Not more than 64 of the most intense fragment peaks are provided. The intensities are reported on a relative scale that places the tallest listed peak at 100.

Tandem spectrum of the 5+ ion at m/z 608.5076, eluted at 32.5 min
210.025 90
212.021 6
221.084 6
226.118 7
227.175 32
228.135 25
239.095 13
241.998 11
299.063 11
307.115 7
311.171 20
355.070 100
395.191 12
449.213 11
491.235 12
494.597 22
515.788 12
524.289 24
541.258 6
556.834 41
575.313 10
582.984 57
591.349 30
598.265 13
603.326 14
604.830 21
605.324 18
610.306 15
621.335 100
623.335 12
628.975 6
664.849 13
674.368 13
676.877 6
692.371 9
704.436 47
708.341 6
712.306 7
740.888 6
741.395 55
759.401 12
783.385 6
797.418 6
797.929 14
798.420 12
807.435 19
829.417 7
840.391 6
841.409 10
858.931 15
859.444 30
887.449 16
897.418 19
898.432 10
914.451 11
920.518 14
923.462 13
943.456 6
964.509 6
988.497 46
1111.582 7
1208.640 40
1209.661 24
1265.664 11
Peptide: KPFH(cam)TDNPSIQGQWHPFTNKPTTFR - 15% or K(cam)PFHTDNPSIQGQWHPFTNKPTTFR - 10% or (cam)-KPFHTDNPSIQGQWHPFTNKPTTFR - 5% or KPFHTD(cam)NPSIQGQWHPFTNKPTTFR - 5%
Observed mass: 3037.502 Da
Ion assignments (first sequence): 311.171 -> y5++; 449.213 -> b7++; 524.289 -> y4+; 541.258 -> b9++; 603.326 -> y5-H2O+; 604.830 -> y10++; 621.335 -> y5+; 664.849 -> y11-NH3++; 783.385 -> b6+; 858.931 -> y14++; 897.418 -> b7+; 914.451 -> y15-NH3++; 964.509 -> y8+; 1111.582 -> y9+; 1208.640 -> y10+

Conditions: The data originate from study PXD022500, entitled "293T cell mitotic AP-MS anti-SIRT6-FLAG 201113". Sample species: Homo sapiens. Experimental condition: strain: HEK293T; material: cells; treatment: paclitaxel (mitotic arrest); time: mitosis; medium: DMEM with 10% fetal bovine serum; extract: anti-FLAG immunoprecipitation, in-gel digest. The protein sample was treated with trypsin for digestion. The peptide ions were fragmented by HCD; the mass spectrometer was Q Exactive HF.